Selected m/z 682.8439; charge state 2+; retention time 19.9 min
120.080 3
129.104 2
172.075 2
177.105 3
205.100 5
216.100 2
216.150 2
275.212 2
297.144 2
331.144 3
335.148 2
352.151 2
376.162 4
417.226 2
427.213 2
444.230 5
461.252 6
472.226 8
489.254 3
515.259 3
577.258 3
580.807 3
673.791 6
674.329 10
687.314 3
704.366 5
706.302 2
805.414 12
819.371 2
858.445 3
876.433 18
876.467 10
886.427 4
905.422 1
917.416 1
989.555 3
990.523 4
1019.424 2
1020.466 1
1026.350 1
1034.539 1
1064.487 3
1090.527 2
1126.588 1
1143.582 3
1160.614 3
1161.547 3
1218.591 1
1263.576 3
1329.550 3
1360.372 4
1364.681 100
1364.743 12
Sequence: GFGNIATNEDAKK
Chance of being right: 99%
Chemical formula: C58H93N17O21; Precursor error: +0.0 ppm; Cleavages seen: 7 of 12; From protein: Fibrinogen beta chain (Fgb, Q8K0E8); Location: 292-304; Neutral mass: 1363.673 Da; Order not shown by the fragments: G1-F2, G3-N4, N8-A11
Labelled peaks: 805.414 is y7 | 472.226 is b5-NH3 | 704.366 is y6 | 205.100 is b2 | 886.427 is b9-H2O | 376.162 is b4 | 858.445 is y8-H2O | 1143.582 is y11-NH3 | 120.080 is imm. F | 177.105 is a2 | 489.254 is b5 | 580.807 is y11²⁺ | 1160.614 is y11 | 129.104 is y1-H2O | 275.212 is y2 | 1218.591 is b12

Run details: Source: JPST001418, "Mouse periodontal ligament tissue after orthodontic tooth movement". Organism of origin: Mus musculus. The study profiles the extracellular matrix proteome of mouse molar periodontal ligament and how it changes under mechanical loading. Orthodontic tooth movement was induced with a coil spring for 14 days, the contralateral molar served as control, and the mesial (compression) and distal (tension) sides of the ligament were laser-microdissected and analysed separately. PFA-fixed, EDTA-decalcified cryosections, laser microdissection; SDS extraction, in-gel trypsin digestion; nanoLC C18 40-min gradient on TripleTOF 5600+, data-dependent acquisition, triplicate injections; Mascot search, spectral counting. The proteins had been digested by trypsin. Instrument | TripleTOF 5600.